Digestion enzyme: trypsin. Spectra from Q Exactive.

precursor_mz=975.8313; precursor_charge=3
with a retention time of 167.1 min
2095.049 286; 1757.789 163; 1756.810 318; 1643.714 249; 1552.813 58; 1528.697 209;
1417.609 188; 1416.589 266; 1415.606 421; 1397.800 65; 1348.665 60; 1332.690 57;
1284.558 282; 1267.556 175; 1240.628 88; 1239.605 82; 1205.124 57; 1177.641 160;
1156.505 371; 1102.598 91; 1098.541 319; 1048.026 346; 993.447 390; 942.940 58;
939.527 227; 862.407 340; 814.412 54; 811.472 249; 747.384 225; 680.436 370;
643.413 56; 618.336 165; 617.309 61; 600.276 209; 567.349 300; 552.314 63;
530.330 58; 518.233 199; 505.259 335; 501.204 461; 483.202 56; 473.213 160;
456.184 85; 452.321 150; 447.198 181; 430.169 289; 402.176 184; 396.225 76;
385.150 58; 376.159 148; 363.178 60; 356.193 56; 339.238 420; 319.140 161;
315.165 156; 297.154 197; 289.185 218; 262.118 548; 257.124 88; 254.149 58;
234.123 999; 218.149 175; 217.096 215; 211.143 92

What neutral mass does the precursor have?
2924.472 Da = 3 × (m/z − 1.00728).

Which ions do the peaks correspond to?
{"y2": 218.149, "y3": 289.185, "y5": 505.259, "y6": 618.336, "y7": 747.384, "y8": 862.407, "y9": 993.447, "y10": 1156.505, "y11": 1284.558, "y12": 1415.606, "y13": 1528.697, "y14": 1643.714, "y15": 1756.810, "y16(2+)": 942.940, "y18": 2095.049, "y18(2+)": 1048.026, "y25(2+)": 1332.690, "b2": 262.118, "b3": 319.140, "b4": 376.159, "b5": 447.198, "b6": 518.233, "b7": 617.309, "b14": 1397.800, "y11-17": 1267.556, "b5-17": 430.169, "b6-17": 501.204, "b7-17": 600.276, "b9-17": 814.412, "a2": 234.123, "int. IP": 211.143, "int. GGAA": 257.124, "int. PLK": 339.238, "int. IPLK": 452.321, "int. PLKLD": 567.349}

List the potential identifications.
NFGGAAVTIPLKLDIMQYMDELTDAAK, probability 98%

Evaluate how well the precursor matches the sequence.
Using the theoretical m/z of 975.8294, one obtains an error of +1.9 ppm.